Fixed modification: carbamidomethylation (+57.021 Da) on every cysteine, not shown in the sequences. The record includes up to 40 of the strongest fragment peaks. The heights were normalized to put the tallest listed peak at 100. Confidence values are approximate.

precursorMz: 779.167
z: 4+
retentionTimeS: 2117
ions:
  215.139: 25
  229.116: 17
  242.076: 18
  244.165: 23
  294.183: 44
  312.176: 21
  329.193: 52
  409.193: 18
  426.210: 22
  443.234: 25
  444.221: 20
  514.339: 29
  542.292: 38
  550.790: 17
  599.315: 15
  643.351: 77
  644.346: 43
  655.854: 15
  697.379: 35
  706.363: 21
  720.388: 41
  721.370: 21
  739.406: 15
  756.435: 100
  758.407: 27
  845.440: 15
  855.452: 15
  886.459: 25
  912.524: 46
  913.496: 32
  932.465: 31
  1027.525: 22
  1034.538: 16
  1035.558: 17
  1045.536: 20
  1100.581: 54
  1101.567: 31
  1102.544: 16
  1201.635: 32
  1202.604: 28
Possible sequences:
1) [Acetyl]-KYRIPADVDPLTITSSLSSDGVLTVNGPR | unlikely
Observed mass: 3112.639 Da
Assignments: 329.193 = y3, 443.234 = y4, 643.351 = y6, 756.435 = y7, 912.524 = y9, 1100.581 = b9, 550.790 = b9++, 599.315 = b10++, 655.854 = b11++, 1101.567 = b20++, 426.210 = y4-NH3, 739.406 = y7-NH3, 697.379 = b12-H2O++, 215.139 = int(LT)

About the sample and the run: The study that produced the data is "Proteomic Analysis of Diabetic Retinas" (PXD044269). This one is from Mus musculus. Conditions of this sample: strain: C57BL/6J; material: retina; extract: global proteome (no glycan enrichment). Proteins were proteolysed with trypsin. The spectra come from LTQ Orbitrap Velos, and fragmentation was by HCD.